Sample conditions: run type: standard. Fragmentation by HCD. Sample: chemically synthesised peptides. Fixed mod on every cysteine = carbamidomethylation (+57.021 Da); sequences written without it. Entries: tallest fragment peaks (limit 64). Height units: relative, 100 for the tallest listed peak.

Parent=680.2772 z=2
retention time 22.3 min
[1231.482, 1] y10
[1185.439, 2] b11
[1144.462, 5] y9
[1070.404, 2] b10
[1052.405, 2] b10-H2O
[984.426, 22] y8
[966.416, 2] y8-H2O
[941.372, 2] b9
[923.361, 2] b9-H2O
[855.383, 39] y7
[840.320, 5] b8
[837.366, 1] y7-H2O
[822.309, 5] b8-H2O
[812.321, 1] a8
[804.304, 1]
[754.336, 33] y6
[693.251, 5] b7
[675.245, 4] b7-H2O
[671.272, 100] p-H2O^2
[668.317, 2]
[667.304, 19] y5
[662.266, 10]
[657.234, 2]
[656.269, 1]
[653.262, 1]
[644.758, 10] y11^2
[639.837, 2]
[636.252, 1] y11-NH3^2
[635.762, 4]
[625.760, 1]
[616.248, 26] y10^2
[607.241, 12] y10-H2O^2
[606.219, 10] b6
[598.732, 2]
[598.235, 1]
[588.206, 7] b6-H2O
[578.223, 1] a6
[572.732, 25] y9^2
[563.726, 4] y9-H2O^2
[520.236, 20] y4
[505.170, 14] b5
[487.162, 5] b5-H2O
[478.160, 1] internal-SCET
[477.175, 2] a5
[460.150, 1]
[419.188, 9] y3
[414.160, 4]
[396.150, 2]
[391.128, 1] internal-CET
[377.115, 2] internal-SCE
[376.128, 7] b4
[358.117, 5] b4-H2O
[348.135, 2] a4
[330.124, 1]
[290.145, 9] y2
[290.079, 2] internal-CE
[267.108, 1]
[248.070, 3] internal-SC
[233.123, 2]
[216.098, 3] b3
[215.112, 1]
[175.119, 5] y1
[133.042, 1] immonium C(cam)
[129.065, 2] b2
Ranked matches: {"AGSCETSFTEDR": "99%"}
Mods: only the fixed ones
Calculated mass: 1358.5409 Da
Precursor error: -0.7 ppm
Share of listed intensity explained: 92%
Bonds covered: 11 of 11
Residues whose order the peaks leave open: none